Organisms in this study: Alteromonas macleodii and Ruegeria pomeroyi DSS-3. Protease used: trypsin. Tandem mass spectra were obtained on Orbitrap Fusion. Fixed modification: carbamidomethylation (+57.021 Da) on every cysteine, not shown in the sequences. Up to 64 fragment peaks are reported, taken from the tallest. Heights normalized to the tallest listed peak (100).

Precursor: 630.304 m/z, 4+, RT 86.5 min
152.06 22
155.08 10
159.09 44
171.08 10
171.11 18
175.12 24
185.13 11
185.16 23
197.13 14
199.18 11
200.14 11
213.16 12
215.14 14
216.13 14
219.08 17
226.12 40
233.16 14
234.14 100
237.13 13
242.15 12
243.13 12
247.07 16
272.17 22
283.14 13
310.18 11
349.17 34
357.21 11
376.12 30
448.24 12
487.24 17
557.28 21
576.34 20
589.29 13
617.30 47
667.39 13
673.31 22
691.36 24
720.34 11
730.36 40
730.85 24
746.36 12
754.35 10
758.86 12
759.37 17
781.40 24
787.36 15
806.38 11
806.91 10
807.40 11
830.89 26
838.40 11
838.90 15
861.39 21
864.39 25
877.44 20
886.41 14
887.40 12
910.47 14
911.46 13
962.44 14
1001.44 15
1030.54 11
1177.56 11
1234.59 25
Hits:
  IKDMEIQSGGPQGGGWWDKVDSK: 0.99
Calculated monoisotopic mass: 2517.1958 Da | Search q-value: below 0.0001 | Protein's organism: Ruegeria pomeroyi | Order taken from the database: I1-D3, M4-E5, I6-Q7, P11-Q12, G14-W16, S22-K23
Interpreted peaks: 155.08: int. GP, 159.09: W immonium, 215.14: int. EI-CO, 216.13: y2-H2O, 219.08: int. DM-CO, 226.12: int. PQ, 234.14: y2, 242.15: int. IQ, 243.13: int. EI, 247.07: int. DM, 283.14: int. GPQ, 349.17: y3, 357.21: b3, 376.12: int. DME, 448.24: y4, 487.24: y13^3, 576.34: y5, 589.29: y10^2, 617.30: b5, 673.31: y12-NH3^2, 691.36: y6, 758.86: y14^2, 759.37: y14^2 M+1, 787.36: y15^2, 830.89: y16^2, 877.44: y7, 886.41: y17-NH3^2, 1177.56: y10, 1234.59: y11